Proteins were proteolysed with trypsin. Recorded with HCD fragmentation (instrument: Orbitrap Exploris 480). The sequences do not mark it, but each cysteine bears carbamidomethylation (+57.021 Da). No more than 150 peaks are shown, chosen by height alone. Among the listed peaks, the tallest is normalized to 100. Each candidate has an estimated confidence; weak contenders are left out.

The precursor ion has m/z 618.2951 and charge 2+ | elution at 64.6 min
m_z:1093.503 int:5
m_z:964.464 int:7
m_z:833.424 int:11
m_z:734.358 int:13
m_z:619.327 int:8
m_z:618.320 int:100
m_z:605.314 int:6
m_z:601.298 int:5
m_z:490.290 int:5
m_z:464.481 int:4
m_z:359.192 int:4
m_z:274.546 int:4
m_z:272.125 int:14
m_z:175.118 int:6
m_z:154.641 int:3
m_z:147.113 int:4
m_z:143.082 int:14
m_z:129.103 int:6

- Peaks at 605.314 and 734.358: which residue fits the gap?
  The residue matching the gap of 129.044 is glutamate (E), residue mass 129.043.

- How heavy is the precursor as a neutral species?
  Result 1234.576 Da; calc: (m/z − 1.00728) × 2.

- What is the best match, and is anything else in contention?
  AAEMVEN[Deamidated]LETK, probability 98%

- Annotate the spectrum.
  143.082 b2+ | 272.125 b3+ | 734.358 y6+ | 833.424 y7+ | 964.464 y8+ | 605.314 y5+ | 129.103 y1-H2O+ | 1093.503 y9+ | 490.290 y4+ | 147.113 y1+ | 359.192 y3-H2O+